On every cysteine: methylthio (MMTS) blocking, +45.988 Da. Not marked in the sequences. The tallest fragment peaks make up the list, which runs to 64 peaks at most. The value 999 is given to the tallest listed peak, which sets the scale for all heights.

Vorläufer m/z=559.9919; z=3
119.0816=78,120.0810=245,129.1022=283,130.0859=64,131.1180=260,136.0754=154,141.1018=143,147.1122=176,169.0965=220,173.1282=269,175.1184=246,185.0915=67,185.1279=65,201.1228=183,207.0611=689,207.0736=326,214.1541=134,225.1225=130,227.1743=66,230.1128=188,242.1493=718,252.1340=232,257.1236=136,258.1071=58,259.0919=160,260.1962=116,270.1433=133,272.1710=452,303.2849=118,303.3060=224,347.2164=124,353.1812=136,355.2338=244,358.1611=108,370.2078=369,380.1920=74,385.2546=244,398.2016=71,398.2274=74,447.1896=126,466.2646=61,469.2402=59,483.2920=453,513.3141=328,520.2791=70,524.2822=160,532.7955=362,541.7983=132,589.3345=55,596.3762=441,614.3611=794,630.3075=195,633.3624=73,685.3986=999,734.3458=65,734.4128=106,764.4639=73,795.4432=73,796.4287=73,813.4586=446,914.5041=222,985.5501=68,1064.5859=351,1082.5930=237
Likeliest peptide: LQQLLPATQATQLPR
Assignment confidence: confident, 99%
Chemical formula: C74H128N22O22 | Intensity explained: 66% | Measured neutral mass: 1676.954 Da
Fragment annotation:
* 175.1184 = y1
* 272.1710 = y2
* 385.2546 = y3
* 513.3141 = y4
* 614.3611 = y5
* 685.3986 = y6
* 813.4586 = y7
* 914.5041 = y8
* 985.5501 = y9
* 1082.5930 = y10
* 541.7983 = y10++
* 242.1493 = b2
* 370.2078 = b3
* 483.2920 = b4
* 596.3762 = b5
* 764.4639 = b7
* 795.4432 = y7-H2O
* 796.4287 = y7-NH3
* 398.2274 = y7-H2O++
* 1064.5859 = y10-H2O
* 532.7955 = y10-H2O++
* 589.3345 = y11-H2O++
* 225.1225 = b2-NH3
* 353.1812 = b3-NH3
* 466.2646 = b4-NH3
* 214.1541 = a2
* 141.1018 = int. PA-CO
* 169.0965 = int. PA
* 227.1743 = int. LL
* 230.1128 = int. TQ
* 252.1340 = int. PAT-H2O
* 257.1236 = int. QQ
* 270.1433 = int. PAT
* 355.2338 = int. QLL
* 398.2016 = int. PATQ
* 469.2402 = int. PATQA

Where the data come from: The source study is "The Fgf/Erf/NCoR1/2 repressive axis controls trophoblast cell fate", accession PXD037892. organism=Mus musculus. Recorded for this sample: strain: TSGFP trophoblast stem cell line; material: trophoblast stem cells; genotype: Tbl1x-3xFlag overexpression; treatment: PD0325901; dose: 3 µM; extract: anti-FLAG co-immunoprecipitation of nuclear extract, on-bead digest; method: Q Exactive HF. Enzymatic digestion was performed using trypsin. How were the ions fragmented? By HCD.